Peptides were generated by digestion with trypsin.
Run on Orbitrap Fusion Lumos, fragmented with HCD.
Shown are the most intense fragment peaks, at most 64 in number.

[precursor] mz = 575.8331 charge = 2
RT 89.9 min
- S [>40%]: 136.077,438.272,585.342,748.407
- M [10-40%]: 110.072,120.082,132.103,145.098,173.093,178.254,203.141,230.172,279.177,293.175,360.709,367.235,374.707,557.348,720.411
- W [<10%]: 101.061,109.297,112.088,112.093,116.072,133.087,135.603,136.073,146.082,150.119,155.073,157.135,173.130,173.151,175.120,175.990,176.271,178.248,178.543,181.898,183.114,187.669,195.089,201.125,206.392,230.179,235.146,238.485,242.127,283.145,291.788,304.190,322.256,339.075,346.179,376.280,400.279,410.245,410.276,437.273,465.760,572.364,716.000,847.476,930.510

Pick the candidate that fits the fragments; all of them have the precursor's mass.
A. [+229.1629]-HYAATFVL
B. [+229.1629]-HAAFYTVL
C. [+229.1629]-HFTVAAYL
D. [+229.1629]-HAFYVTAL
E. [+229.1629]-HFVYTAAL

The answer is [+229.1629]-HAFYVTAL, option D. Number of matched b and y ions: 2 for A, 3 for B, 2 for C, 9 for D and 3 for E.

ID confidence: high, 99%
Peak labels: 110.072: imm(H); 120.082: imm(F); 132.103: y1; 136.077: imm(Y); 145.098: internal TA-CO; 173.093: internal TA; 173.130: internal VT-CO; 183.114: internal VT-H2O; 201.125: internal VT; 203.141: y2; 230.172: cleaved tag; 304.190: y3; 367.235: b1; 374.707: b4²⁺; 410.276: a2; 438.272: b2; 465.760: b6-H2O²⁺; 557.348: a3; 585.342: b3; 720.411: a4; 748.407: b4; 847.476: b5; 930.510: b6-H2O